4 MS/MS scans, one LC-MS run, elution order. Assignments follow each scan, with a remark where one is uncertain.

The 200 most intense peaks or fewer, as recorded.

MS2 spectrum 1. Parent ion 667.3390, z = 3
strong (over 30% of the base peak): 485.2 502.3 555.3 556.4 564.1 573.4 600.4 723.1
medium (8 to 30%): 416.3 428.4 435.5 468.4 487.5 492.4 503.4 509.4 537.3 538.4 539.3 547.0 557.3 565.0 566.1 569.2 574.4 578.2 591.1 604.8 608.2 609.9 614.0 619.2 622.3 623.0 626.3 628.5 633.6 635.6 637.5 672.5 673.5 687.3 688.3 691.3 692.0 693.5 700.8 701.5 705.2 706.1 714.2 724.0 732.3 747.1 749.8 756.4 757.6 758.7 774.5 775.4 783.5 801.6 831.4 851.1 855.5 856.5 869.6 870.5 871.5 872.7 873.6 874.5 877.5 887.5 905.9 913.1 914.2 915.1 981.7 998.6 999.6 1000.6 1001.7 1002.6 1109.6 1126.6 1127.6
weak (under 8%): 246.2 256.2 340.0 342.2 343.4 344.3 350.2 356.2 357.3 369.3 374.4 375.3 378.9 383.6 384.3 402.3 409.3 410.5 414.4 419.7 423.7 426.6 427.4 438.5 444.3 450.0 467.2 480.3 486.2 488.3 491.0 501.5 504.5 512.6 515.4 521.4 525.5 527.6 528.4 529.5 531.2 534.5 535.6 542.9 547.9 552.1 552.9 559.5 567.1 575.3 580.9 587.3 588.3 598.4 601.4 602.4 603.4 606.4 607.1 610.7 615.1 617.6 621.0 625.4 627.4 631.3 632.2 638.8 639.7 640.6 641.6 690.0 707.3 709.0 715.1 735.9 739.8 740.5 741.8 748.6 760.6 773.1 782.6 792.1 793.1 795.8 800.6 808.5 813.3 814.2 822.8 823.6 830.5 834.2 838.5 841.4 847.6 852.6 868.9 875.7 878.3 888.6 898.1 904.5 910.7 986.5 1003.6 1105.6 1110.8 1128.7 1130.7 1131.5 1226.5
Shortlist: {"TAKDALSSVQESQ[Ammonia-loss]VAQQAR": "55%", "TAKDALSSVQ[Ammonia-loss]ESQVAQQAR": "5%", "TAKDALSSVQESQVAQ[Ammonia-loss]QAR": "5%"}
The site of the modification is ambiguous.
Explained peaks under the best match: {"246.2": "y2", "502.3": "y4", "573.4": "y5", "672.5": "y6", "783.5": "y7", "870.5": "y8", "999.6": "y9", "564.1": "y10 2+", "614.0": "y11 2+", "416.3": "b4", "600.4": "b6", "687.3": "b7", "774.5": "b8", "873.6": "b9", "1130.7": "b11", "555.3": "y5-H2O", "756.4": "b8-H2O", "855.5": "b9-H2O", "503.4": "y4 iso1", "574.4": "y5 iso1", "601.4": "b6 iso1", "673.5": "y6 iso1", "688.3": "b7 iso1", "775.4": "b8 iso1", "871.5": "y8 iso1", "874.5": "b9 iso1", "1000.6": "y9 iso1"}

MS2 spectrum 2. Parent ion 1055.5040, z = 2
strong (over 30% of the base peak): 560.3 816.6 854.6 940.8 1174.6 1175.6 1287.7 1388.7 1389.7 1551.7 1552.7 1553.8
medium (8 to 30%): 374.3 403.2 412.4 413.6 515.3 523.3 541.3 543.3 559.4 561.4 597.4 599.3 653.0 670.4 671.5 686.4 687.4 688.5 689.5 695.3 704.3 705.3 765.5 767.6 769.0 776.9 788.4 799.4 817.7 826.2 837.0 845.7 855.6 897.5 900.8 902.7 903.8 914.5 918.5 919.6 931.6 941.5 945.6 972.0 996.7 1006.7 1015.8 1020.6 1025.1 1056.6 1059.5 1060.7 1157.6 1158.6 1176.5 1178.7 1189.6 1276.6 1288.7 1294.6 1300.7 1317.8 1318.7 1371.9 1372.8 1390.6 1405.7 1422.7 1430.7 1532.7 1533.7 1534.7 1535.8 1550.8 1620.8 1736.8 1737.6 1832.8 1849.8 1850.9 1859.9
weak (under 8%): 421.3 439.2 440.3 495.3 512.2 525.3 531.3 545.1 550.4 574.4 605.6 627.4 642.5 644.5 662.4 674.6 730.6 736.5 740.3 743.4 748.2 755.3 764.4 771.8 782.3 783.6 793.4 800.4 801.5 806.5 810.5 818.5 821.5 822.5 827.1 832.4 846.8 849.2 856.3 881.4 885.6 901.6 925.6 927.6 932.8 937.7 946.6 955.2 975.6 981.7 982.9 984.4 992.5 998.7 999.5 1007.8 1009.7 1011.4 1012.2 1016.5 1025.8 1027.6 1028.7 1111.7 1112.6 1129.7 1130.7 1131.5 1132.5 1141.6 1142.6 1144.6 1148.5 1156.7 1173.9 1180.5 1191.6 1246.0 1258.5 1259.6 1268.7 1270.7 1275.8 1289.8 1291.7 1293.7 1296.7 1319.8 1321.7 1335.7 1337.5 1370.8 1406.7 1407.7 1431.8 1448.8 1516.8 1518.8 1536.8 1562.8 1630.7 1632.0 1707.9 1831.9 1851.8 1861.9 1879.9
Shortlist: {"TEGDGVYTLN[Deamidated]NEKQWINK": "55%", "TEGDGVYTLNN[Deamidated]EKQWINK": "40%"}
The site of the modification is ambiguous.
Source protein: Haptoglobin (HP, P00738)
Explained peaks under the best match: {"374.3": "y3", "560.3": "y4", "688.5": "y5", "816.6": "y6", "945.6": "y7", "1059.5": "y8", "1174.6": "y9", "1287.7": "y10", "1388.7": "y11", "1551.7": "y12", "826.2": "y13 2+", "1707.9": "y14", "854.6": "y14 2+", "1879.9": "y16", "940.8": "y16 2+", "403.2": "b4", "559.4": "b6", "1294.6": "b12", "1422.7": "b13", "1550.8": "b14", "1736.8": "b15", "1849.8": "b16", "543.3": "y4-NH3", "670.4": "y5-H2O", "799.4": "y6-NH3", "1156.7": "y9-H2O", "1157.6": "y9-NH3", "1370.8": "y11-H2O", "1861.9": "y16-H2O", "541.3": "b6-H2O", "704.3": "b7-H2O", "918.5": "b9-H2O", "1148.5": "b11-NH3", "1276.6": "b12-H2O", "1405.7": "b13-NH3", "1532.7": "b14-H2O", "1831.9": "b16-H2O", "1832.8": "b16-NH3", "531.3": "a6", "561.4": "y4 iso1", "689.5": "y5 iso1", "705.3": "b7-H2O iso1", "800.4": "y6-NH3 iso1", "817.7": "y6 iso1", "946.6": "y7 iso1", "1060.7": "y8 iso1", "1158.6": "y9-NH3 iso1", "1175.6": "y9 iso1", "1288.7": "y10 iso1", "1389.7": "y11 iso1", "1406.7": "b13-NH3 iso1", "1552.7": "y12 iso1", "1737.6": "b15 iso1", "1850.9": "b16 iso1"}

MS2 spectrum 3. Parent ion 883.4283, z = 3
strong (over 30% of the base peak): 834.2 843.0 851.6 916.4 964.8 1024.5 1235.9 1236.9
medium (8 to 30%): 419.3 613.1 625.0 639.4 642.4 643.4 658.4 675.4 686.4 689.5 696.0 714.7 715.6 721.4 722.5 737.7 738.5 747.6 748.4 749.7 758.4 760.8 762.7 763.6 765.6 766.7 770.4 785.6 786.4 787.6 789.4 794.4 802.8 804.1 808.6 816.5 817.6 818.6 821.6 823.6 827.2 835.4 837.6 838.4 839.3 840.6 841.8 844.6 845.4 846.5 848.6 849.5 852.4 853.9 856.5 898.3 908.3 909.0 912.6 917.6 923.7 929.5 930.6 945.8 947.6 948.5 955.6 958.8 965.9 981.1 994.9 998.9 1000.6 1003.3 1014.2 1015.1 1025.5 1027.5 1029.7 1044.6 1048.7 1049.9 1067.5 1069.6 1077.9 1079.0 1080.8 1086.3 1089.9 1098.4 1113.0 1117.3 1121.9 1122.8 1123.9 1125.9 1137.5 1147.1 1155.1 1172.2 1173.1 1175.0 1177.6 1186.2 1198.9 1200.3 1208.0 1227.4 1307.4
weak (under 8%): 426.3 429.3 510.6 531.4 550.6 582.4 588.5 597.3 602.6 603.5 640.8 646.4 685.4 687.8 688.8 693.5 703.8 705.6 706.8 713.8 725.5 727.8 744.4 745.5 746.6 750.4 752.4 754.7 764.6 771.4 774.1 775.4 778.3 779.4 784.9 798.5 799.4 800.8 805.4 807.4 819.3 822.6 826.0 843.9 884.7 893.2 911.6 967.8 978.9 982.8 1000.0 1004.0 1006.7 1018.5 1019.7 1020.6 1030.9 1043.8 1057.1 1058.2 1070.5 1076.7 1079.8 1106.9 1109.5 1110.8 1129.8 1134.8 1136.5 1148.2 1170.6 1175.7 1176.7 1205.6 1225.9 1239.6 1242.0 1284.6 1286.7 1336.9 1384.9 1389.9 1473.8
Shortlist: {"YAATSQVLLPSKDVMQGTDEHVVC[Carbamidomethyl]": "99%"}
Mods: carbamidomethylation on C24 | Formula: C113H182N30O39S2 | Explained intensity: 20% | Bond coverage: 12 of 23 | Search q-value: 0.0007 | Source protein: Immunoglobulin heavy constant mu (IGHM, P01871) | Stretches of unproven order: Y1-A3, S5-Q6, P10-V14, M15-Q16, G17-T18, E20-V22
Explained peaks: {"643.4": "y5", "758.4": "y6", "916.4": "y8", "851.6": "y15 2+", "964.8": "y17 2+", "1014.2": "y18 2+", "1121.9": "y20 2+", "1172.2": "y21 2+", "721.4": "b7", "834.2": "b8", "947.6": "b9", "1473.8": "b14", "737.7": "b14 2+", "1186.2": "b22 2+", "1235.9": "b23 2+", "816.5": "b8-H2O", "1044.6": "b10 or y9", "917.6": "y8 iso1"}

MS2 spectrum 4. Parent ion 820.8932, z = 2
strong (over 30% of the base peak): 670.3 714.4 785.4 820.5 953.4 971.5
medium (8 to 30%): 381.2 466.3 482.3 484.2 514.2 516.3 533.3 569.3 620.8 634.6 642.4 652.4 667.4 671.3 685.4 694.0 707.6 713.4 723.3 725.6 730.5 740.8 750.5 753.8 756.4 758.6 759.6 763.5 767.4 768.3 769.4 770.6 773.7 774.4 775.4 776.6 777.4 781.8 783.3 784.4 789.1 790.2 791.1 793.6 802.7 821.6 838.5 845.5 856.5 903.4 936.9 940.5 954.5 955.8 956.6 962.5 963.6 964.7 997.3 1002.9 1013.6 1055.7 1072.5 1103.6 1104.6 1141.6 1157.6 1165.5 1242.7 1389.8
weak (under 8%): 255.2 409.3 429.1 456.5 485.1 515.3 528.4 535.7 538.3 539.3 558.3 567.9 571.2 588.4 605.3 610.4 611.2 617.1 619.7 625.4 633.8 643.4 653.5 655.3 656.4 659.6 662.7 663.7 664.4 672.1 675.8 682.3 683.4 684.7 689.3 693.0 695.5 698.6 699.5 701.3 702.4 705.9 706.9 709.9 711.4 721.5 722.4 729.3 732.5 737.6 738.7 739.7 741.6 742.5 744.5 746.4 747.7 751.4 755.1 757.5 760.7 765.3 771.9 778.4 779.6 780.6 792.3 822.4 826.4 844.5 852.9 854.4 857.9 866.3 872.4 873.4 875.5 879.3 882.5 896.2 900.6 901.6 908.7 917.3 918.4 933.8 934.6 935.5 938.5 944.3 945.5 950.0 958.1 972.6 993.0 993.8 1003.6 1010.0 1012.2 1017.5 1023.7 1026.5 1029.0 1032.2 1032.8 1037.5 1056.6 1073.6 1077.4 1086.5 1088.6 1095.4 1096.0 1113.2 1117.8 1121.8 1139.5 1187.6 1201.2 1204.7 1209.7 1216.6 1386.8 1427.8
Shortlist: {"[Formyl]-LLDNWDSVTSTFSK": "85%"}
Mods: formylation on the N-terminus | Formula: C73H109N17O26 | Explained intensity: 30% | Bond coverage: 9 of 13 | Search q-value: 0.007 | Source protein: Apolipoprotein A-I (APOA1, P02647) | Stretches of unproven order: D3-N4, V8-T9, F12-K14
Explained peaks: {"381.2": "y3", "482.3": "y4", "569.3": "y5", "769.4": "y7", "856.5": "y8", "971.5": "y9", "1157.6": "y10", "694.0": "y12 2+", "750.5": "y13 2+", "255.2": "b2", "484.2": "b4", "785.4": "b6", "872.4": "b7", "1072.5": "b9", "838.5": "y8-H2O", "1139.5": "y10-H2O", "466.3": "b4-H2O", "767.4": "b6-H2O", "768.3": "b6-NH3", "854.4": "b7-H2O", "953.4": "b8-H2O", "642.4": "a5", "652.4": "b5-H2O or y6-H2O", "670.3": "y6 or b5", "485.1": "b4 iso1", "873.4": "b7 iso1", "972.6": "y9 iso1", "1073.6": "b9 iso1"}

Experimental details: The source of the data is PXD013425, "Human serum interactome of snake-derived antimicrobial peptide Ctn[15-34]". The sample derives from Homo sapiens. Affinity-purified serum proteins reduced (DTT), alkylated (iodoacetamide), trypsin-digested in solution, desalted on UltraMicroSpin columns, analysed by LC-MS/MS on an LTQ-Orbitrap Velos Pro. Enzyme used for proteolysis: trypsin. Setup: LTQ Orbitrap Velos, CID. The fragment scans are low resolution (about ±0.5 m/z).